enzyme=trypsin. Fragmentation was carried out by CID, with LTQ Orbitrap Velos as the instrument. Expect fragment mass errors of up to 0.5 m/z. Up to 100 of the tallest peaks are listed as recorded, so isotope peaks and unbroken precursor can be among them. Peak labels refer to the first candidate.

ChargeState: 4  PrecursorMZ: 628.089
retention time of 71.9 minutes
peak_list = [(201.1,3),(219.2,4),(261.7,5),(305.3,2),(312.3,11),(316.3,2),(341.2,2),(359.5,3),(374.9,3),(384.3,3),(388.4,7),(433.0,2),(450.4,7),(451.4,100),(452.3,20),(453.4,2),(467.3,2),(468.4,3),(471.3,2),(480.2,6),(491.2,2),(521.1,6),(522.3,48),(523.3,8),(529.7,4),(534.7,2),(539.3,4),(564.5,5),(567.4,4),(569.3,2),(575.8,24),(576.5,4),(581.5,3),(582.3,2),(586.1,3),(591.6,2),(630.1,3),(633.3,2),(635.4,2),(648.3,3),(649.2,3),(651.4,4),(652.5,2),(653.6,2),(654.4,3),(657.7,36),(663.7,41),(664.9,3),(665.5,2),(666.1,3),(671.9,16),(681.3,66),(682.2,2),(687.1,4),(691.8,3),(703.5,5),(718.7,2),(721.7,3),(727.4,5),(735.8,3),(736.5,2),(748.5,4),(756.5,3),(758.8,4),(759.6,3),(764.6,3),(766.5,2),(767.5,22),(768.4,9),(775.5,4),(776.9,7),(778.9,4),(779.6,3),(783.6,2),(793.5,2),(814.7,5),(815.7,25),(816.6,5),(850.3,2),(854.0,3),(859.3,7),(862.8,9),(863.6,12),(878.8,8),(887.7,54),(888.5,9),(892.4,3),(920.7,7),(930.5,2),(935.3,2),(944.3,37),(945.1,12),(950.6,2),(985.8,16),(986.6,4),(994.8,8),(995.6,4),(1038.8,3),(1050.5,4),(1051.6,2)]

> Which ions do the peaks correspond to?
y1+ 451.4
y2+ 522.3
y3++ 312.3
y4+ 736.5
y5+ 793.5
y16+++ 657.7
b2+ 539.3
b4+ 767.5
b7+ 1050.5
b12++ 815.7
b14++ 887.7
b15++ 944.3
b14-H2O++ 878.8
b16-H2O++ or y16++ 985.8
y2+ 13C 523.3
b4+ 13C 768.4
b7+ 13C 1051.6

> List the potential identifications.
[iTRAQ8plex]-M[Oxidation]SLDPADLTHDISGLTAK[iTRAQ8plex] (confidence 0.99)

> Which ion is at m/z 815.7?
The peak at m/z 815.7 is b12++: the first 12 residues (MSLDPADLTHDI), charge 2+.